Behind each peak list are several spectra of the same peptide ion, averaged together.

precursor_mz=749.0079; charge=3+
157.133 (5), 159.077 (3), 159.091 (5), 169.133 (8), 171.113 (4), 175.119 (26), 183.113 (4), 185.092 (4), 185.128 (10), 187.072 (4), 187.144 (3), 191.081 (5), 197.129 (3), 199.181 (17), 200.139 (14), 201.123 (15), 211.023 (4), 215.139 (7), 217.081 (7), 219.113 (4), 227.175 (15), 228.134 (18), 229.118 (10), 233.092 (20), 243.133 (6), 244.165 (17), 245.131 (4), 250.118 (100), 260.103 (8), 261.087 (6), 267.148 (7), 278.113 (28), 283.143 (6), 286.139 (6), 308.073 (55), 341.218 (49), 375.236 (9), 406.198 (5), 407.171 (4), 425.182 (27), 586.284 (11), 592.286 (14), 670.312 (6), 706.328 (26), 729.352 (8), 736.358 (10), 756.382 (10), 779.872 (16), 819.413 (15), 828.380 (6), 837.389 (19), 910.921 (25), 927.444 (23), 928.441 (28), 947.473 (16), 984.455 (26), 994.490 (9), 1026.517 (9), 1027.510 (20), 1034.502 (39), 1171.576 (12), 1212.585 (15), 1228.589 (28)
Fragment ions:
  175.119 y1 +R
  375.236 y3 +TV
  592.286 y5 +GC(cam)
  706.328 y6 +N
  819.413 y7 +I
  947.473 y8 +Q
  1034.502 y9 +S
  1171.576 y10 +H
  586.284 y10++
  1228.589 y11 +G
  729.352 y13++ +TQ
  779.872 y14++ +T
  837.389 y15++ +D
  910.921 y16++ +F
  984.455 y17++ +F
  278.113 b2 +NY
  425.182 b3 +F
  670.312 y12-NH3++
  828.380 y15-H2O++
  260.103 b2-H2O
  261.087 b2-NH3
  407.171 b3-H2O
  250.118 a2
  183.113 int. TV-H2O
  200.139 int. IN-CO
  201.123 int. TV
  217.081 int. DT
  228.134 int. IN
Peptide call: NYFFDTTQGHSQINGC(cam)TVR
Probability correct: 99%
Modified residues: carbamidomethylation on C16
Chemical formula: C96H141N29O32S
Theoretical neutral mass: 2244.0018 Da
Share of listed intensity explained: 56%
Bond coverage: 14 of 18
Protein's organism: Escherichia coli
Stretches of unproven order: N1-Y2, T7-Q8, G15-C16, T17-V18

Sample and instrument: The sample analysed here came from Escherichia coli. Frag. method: HCD.